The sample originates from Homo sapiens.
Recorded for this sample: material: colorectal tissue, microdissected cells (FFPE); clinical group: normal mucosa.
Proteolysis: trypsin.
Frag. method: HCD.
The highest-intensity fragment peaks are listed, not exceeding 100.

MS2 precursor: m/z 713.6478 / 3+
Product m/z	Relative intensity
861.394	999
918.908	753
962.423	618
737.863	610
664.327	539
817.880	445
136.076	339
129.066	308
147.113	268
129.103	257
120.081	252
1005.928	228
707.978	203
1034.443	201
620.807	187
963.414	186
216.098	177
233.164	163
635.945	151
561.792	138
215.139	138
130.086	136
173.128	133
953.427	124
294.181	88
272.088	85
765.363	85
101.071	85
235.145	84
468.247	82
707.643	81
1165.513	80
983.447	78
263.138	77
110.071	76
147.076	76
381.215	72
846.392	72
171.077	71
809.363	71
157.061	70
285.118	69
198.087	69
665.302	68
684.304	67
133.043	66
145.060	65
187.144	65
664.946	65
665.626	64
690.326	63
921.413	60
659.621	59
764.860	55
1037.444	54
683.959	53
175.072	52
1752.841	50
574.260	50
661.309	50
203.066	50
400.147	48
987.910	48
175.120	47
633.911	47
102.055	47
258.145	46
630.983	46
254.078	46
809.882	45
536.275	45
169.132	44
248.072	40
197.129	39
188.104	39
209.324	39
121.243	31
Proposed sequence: AGSSDSC(cam)FSGTDRETLSSFK (99%)
Calculated monoisotopic mass: 2137.9222 Da
Error: -0.3 ppm
Cleavages seen: 13 of 19
Organism: Homo sapiens
Measured neutral mass: 2137.922 Da
Ion assignments: 101.071 (a2), 102.055 (imm(E)), 120.081 (imm(F)), 129.066 (b2), 129.103 (y1-18), 130.086 (y1-17), 133.043 (imm(C(cam))), 145.060 (int(GS)), 147.076 (int(SS-28)), 147.113 (y1), 157.061 (int(SS-18)), 175.072 (int(SS)), 187.144 (int(TL-28)), 188.104 (a3), 197.129 (int(TL-18)), 198.087 (b3-18), 203.066 (int(SD)), 215.139 (int(TL)), 216.098 (b3), 248.072 (int(SC(cam))), 285.118 (b4-18), 294.181 (y2), 381.215 (y3), 400.147 (b5-18), 468.247 (y4), 620.807 (y11^2), 664.327 (y12^2), 707.643 (p-18^3), 707.978 (p-17^3), 737.863 (y13^2), 809.363 (y14-17^2), 817.880 (y14^2), 861.394 (y15^2), 918.908 (y16^2), 953.427 (y17-18^2), 962.423 (y17^2), 987.910 (b19-18^2), 1005.928 (y18^2), 1034.443 (y19^2)